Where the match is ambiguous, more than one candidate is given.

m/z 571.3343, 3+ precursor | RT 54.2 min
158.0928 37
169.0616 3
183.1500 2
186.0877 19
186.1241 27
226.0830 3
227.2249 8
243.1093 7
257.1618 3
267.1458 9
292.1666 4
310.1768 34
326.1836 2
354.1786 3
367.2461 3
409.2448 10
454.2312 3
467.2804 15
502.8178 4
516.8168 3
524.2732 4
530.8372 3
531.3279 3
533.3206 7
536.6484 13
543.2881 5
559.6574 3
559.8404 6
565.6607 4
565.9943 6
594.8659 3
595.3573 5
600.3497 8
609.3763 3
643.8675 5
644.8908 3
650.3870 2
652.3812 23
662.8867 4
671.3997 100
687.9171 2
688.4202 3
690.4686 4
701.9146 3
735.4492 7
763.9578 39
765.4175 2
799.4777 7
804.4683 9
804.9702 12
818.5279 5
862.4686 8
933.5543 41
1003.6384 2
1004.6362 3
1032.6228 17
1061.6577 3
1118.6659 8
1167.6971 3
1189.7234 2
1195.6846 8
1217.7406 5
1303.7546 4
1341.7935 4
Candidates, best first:
1. NAGKPLRLPLQDVYK (prob. 99%)
Mods: none; Molecular formula: C78H130N22O21; Theoretical neutral mass: 1710.9781 Da; Precursor mass error: +1.7 ppm; Share of listed intensity explained: 65%; Bond coverage: 10 of 14; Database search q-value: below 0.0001; Observed mass: 1710.981 Da; Order not shown by the fragments: P5-L8, Y14-K15
Ion assignments: {"158.0928": "a2", "169.0616": "b2-NH3", "186.0877": "b2", "186.1241": "int GK", "226.0830": "b3-NH3", "243.1093": "b3", "257.1618": "int AGK", "292.1666": "y2-H2O", "310.1768": "y2", "354.1786": "b4-NH3", "367.2461": "int PLR", "409.2448": "y3", "454.2312": "int PLQD", "524.2732": "y4", "530.8372": "b10++", "533.3206": "y14+++", "565.6607": "parent-NH3+++", "565.9943": "parent-NH3+++ isotope", "594.8659": "b11++", "643.8675": "b12-NH3++", "652.3812": "b12++", "662.8867": "y11-NH3++", "671.3997": "y11++", "690.4686": "int PLRLPL", "701.9146": "b13++", "735.4492": "y12++", "763.9578": "y13++", "765.4175": "y6", "799.4777": "y14++", "862.4686": "y7", "1303.7546": "b12", "1341.7935": "y11"}

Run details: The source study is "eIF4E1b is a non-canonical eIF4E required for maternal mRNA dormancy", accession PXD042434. The sample originates from Danio rerio. Peptides were generated by digestion with trypsin. Precursor fragmentation: HCD.